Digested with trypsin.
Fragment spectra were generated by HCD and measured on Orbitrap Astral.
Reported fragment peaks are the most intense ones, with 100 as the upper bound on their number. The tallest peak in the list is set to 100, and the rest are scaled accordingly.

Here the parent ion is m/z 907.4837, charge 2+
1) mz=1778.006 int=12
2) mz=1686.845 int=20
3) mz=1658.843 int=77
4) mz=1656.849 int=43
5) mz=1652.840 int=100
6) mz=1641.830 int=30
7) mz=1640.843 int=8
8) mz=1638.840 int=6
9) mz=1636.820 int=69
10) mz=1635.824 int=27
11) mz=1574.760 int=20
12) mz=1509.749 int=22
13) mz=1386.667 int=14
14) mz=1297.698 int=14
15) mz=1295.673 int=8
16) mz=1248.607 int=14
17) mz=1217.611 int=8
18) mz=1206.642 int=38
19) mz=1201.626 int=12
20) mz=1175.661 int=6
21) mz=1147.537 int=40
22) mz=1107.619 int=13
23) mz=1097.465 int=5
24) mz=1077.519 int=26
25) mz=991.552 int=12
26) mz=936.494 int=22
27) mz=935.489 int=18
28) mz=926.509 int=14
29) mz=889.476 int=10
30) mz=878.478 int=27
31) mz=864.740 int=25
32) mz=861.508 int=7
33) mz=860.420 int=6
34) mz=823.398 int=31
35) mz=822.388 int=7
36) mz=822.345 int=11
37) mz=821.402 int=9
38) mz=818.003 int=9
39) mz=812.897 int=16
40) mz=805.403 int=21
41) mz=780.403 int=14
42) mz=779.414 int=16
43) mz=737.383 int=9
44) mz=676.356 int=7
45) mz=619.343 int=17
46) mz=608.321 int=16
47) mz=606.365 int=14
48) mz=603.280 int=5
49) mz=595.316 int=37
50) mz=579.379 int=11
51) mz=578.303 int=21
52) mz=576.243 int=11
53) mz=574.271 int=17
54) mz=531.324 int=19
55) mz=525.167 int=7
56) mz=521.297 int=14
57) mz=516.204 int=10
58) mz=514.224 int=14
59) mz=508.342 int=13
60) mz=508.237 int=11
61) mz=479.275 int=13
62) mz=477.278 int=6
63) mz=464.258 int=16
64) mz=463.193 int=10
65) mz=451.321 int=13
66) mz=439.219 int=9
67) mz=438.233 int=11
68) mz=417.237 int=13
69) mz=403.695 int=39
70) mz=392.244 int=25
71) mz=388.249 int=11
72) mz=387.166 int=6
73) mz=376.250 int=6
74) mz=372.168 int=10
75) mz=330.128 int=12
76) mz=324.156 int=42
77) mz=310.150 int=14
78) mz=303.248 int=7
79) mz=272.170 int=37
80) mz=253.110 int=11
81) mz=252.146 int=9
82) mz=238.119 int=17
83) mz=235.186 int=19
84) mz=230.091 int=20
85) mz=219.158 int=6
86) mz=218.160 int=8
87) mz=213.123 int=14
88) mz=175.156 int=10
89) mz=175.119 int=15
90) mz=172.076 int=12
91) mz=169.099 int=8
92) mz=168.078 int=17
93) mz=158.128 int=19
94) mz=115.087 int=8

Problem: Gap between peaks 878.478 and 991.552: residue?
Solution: Gap 113.074: leucine or isoleucine (L/I), residue mass 113.084.

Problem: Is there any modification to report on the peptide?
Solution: Yes. Mods: a TMTpro tag on the N-terminus.

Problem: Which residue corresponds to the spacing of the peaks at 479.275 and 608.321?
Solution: The two peaks differ by 129.046; this matches glutamate (E), residue mass 129.043.

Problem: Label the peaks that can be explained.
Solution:
175.119: y1 +R
272.170: y2 +P
595.316: y5 +PPE
779.414: y7 +PS
878.478: y8 +V
991.552: y9 +L
1206.642: y11 +QS
392.244: b1 +[TMTpro]-S
479.275: b2 +S
608.321: b3 +E
823.398: b5 +QS
936.494: b6 +L
805.403: b5-H2O
1201.626: b9-H2O
324.156: internal-PPE
508.237: internal-PSPPE

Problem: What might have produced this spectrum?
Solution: [TMTpro]-SSEQSLVPSPPEPR
Probability: 99%

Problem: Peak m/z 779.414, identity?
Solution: The ion y7 accounts for m/z 779.414: the last 7 residues (PSPPEPR), charge 1+.

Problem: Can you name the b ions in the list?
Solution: b1, b2, b3, b5 and b6.

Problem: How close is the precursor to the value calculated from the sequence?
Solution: Compared with the calculated m/z (907.4844), the error amounts to -0.8 ppm.

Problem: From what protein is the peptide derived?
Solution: Evolutionarily conserved signaling intermediate in Toll pathway, mitochondrial (ECSIT, Q9BQ95), residues 49 to 62.